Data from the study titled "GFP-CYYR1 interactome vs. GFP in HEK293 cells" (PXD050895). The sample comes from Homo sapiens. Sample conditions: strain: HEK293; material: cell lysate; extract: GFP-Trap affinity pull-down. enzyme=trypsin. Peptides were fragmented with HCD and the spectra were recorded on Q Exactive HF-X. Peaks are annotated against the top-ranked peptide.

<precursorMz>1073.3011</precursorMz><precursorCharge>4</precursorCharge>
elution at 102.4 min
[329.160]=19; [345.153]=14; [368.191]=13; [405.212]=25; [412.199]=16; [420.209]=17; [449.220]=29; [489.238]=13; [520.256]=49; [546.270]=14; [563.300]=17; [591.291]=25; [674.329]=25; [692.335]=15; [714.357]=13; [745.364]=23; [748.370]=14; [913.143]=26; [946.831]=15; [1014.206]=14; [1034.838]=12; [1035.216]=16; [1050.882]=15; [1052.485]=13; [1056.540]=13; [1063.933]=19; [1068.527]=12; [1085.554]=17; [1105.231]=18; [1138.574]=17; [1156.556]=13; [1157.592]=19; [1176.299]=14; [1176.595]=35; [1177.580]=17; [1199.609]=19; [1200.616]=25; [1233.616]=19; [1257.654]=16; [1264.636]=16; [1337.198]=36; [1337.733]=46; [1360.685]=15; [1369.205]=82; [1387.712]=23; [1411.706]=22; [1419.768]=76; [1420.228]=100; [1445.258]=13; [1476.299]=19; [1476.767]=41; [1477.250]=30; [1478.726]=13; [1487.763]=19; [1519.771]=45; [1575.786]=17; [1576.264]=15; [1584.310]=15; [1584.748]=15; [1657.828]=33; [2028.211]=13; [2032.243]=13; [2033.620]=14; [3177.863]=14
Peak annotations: 1085.554 y20++ | 1199.609 y22++ | 1369.205 y25++ | 913.143 y25+++ | 946.831 y26+++ | 1476.299 y27++ | 1519.771 y28++ | 1584.310 y29++ | 1056.540 y29+++ | 1657.828 y30++ | 1138.574 y31+++ | 1157.592 y32+++ | 1176.595 y33+++ | 1257.654 y36+++ | 449.220 b3 | 520.256 b4 | 591.291 b5 | 692.335 b6 | 1337.198 y25-CH4SO++ | 1360.685 y25-NH3++ | 1575.786 y29-NH3++ | 674.329 b6-H2O | 745.364 b7-H2O | 329.160 WAA internal | 489.238 IDM(ox)I internal
Possible sequences:
#1 YVWAATAGGVFQ(deam)SITPIEIDM(ox)IVGKDREGFFTNGLTLGAK	45%
#2 YVWAATAGGVFQSITPIEIDM(ox)IVGKDREGFFTNGLTLGAK at M+1	25%
#3 YVWAATAGGVFQSITPIEIDM(ox)IVGKDREGFFTN(deam)GLTLGAK	10%
Observed mass: 4289.175 Da